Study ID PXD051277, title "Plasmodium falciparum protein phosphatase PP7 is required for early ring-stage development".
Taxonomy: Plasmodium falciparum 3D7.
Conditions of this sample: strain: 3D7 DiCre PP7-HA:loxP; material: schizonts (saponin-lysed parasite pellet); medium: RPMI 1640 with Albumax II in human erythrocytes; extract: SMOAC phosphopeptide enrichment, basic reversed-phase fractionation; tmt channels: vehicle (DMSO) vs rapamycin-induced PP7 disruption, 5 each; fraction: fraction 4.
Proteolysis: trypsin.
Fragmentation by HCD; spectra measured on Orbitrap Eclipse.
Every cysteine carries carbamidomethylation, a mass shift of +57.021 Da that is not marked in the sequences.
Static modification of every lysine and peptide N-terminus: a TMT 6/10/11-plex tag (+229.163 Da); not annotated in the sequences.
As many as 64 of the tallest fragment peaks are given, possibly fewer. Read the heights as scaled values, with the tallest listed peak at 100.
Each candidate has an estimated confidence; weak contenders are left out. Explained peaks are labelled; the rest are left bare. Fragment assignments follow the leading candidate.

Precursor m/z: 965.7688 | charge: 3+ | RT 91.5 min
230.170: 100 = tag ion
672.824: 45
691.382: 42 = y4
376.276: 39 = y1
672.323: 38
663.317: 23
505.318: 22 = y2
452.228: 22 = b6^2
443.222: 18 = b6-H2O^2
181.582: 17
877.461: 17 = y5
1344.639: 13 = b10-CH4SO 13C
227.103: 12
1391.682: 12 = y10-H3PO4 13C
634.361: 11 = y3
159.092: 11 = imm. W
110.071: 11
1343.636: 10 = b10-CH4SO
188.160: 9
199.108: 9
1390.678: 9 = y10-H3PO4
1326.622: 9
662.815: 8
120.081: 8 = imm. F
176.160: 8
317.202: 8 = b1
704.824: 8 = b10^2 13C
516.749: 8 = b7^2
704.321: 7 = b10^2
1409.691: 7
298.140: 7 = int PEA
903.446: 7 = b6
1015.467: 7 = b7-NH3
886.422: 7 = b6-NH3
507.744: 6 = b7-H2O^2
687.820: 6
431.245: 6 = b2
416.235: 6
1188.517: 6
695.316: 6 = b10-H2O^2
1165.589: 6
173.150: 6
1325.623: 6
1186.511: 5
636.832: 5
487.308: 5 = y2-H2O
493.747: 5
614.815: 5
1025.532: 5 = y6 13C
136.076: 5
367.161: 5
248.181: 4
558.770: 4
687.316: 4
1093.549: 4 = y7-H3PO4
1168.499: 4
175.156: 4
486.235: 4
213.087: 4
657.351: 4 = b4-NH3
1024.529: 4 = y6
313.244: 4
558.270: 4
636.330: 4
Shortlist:
1. SNSRNDEM(ox)LDPEAS(ph)FWGEEK (99%)
Modified residues: oxidation on M8 and phosphorylation on S14
Monoisotopic mass: 2894.2836 Da
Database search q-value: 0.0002
Species: Plasmodium falciparum
Residues whose order the peaks leave open: S3-D6, M8-D10, P11-S14